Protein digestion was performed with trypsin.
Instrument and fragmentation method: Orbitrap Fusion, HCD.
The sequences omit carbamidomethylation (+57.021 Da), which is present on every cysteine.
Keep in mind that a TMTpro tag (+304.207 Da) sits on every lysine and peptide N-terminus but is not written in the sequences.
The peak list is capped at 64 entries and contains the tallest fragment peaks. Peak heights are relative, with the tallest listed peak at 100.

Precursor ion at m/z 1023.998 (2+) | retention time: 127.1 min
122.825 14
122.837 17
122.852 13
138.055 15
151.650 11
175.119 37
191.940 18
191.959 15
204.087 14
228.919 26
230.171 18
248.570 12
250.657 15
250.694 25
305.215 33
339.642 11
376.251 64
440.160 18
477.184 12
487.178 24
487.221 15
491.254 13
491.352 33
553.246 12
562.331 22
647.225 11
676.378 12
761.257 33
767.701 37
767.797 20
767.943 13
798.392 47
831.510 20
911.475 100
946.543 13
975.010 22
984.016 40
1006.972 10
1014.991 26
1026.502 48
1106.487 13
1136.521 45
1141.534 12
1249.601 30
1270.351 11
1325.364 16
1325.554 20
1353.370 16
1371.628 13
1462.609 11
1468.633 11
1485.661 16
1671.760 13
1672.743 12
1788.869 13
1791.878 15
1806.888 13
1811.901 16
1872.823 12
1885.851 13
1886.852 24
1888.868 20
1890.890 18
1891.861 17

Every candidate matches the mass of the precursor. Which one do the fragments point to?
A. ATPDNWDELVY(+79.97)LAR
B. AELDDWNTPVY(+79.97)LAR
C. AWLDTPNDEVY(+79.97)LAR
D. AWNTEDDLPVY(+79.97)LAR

D, namely AWNTEDDLPVY(+79.97)LAR. b and y ions matched to peaks: 3 for A, 5 for B, 5 for C and 13 for D.

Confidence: 99%
Peak annotations:
| m/z | ion |
|---|---|
| 175.119 | y1 |
| 798.392 | y6 |
| 911.475 | y7 |
| 1026.502 | y8 |
| 1141.534 | y9 |
| 1371.628 | y11 |
| 1485.661 | y12 |
| 1671.760 | y13 |
| 376.251 | b1 |
| 562.331 | b2 |
| 676.378 | b3 |
| 1136.521 | b7 |
| 1249.601 | b8 |
| 1468.633 | y12-17 |
| 975.010 | parent-98^2 |
| 1014.991 | parent-18^2 |
| 440.160 | int PVY(+79.97) |
| 553.246 | int LPVY(+79.97) |
| 305.215 | tag ion |